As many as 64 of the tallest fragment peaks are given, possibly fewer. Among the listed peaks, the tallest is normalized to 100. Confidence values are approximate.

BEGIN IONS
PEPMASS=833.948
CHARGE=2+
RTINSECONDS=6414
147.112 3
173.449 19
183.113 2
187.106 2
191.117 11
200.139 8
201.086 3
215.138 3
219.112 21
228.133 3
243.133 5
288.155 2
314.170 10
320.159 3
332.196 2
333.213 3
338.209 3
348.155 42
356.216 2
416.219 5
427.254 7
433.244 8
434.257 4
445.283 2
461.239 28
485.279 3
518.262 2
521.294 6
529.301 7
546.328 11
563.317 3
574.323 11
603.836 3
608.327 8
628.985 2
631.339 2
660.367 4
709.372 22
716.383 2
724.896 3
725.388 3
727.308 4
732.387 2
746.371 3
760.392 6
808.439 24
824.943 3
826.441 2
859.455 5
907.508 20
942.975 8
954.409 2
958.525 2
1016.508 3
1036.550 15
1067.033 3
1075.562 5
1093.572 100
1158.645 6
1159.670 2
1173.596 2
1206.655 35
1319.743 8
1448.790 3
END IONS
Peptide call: FAELLGEVVTSSTK[+58.0055]K
Match probability: 70%
Alternative assignments: none of these (confidence 30%)
Matched peaks: 147.112 y(1) | 191.117 a(2) | 201.086 int. AE | 215.138 int. EL-CO | 219.112 b(2) | 243.133 int. EL | 288.155 int. TK[+58.0055] | 314.170 int. AEL | 320.159 a(3) | 333.213 y(2) | 338.209 int. ELL-H2O | 348.155 b(3) | 356.216 int. ELL | 427.254 int. AELL | 433.244 a(4) | 434.257 y(3) | 461.239 b(4) | 521.294 y(4) | 546.328 a(5) | 574.323 b(5) | 603.836 y(11)²⁺ | 608.327 y(5) | 631.339 b(6) | 660.367 y(12)²⁺ | 709.372 y(6) | 716.383 y(13)-NH3²⁺ | 724.896 y(13)²⁺ | 732.387 a(7) | 760.392 b(7) | 808.439 y(7) | 824.943 parent-H2O²⁺ | 859.455 b(8) | 907.508 y(8) | 958.525 b(9) | 1036.550 y(9) | 1075.562 y(10)-H2O | 1093.572 y(10) | 1206.655 y(11) | 1319.743 y(12) | 1448.790 y(13)

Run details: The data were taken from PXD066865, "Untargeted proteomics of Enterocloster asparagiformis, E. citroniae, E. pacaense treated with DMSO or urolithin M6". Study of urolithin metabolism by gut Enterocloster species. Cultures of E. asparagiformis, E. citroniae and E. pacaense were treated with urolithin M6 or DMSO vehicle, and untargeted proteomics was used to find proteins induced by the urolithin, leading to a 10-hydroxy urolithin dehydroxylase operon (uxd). Conditions of this sample: material: cell lysate; treatment: vehicle (DMSO); time: 4 h. Digest: trypsin. The instrument in this experiment was Orbitrap Fusion.